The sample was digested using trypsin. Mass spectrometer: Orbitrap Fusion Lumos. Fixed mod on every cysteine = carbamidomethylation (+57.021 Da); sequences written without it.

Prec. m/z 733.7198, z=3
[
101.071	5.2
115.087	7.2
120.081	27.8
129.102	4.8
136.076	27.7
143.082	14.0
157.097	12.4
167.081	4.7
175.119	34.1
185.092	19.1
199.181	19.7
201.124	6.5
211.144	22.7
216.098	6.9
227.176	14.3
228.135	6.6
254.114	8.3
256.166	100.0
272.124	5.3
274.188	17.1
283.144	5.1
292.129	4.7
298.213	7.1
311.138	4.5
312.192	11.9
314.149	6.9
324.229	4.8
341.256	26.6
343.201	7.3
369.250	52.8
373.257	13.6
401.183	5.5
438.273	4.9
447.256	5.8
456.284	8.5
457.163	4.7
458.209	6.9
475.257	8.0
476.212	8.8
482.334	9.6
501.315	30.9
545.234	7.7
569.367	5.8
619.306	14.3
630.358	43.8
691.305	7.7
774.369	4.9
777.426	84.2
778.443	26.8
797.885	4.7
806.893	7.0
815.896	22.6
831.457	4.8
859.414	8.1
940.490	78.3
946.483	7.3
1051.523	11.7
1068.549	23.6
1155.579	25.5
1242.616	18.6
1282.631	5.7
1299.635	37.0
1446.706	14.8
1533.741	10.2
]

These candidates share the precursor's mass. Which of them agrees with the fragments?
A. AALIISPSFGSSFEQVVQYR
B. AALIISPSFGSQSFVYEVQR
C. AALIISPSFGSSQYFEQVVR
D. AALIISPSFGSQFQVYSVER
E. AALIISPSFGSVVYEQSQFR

(C)

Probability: 99%
Ion assignments: 101.071 (Q immonium) | 115.087 (a2+) | 120.081 (F immonium) | 136.076 (Y immonium) | 143.082 (b2+) | 157.097 (int(SP-CO)) | 167.081 (int(SP-H2O)) | 175.119 (y1+) | 185.092 (int(SP)) | 199.181 (int(LI-CO)) | 201.124 (int(IS)) | 216.098 (int(SQ)) | 227.176 (int(LI)) | 228.135 (int(QV)) | 254.114 (int(SPS-H2O)) | 256.166 (b3+) | 272.124 (int(SPS)) | 274.188 (y2+) | 283.144 (int(YF-CO)) | 292.129 (int(QY)) | 298.213 (int(ALI)) | 311.138 (int(YF)) | 341.256 (a4+) | 369.250 (b4+) | 373.257 (y3+) | 476.212 (int(PSFGS)) | 482.334 (b5+) | 501.315 (y4+) | 569.367 (b6+) | 630.358 (y5+) | 777.426 (y6+) | 806.893 (y14-H2O++) | 815.896 (y14++) | 859.414 (y15++) | 940.490 (y7+) | 1051.523 (y8-NH3+) | 1068.549 (y8+) | 1155.579 (y9+) | 1242.616 (y10+) | 1299.635 (y11+) | 1446.706 (y12+) | 1533.741 (y13+)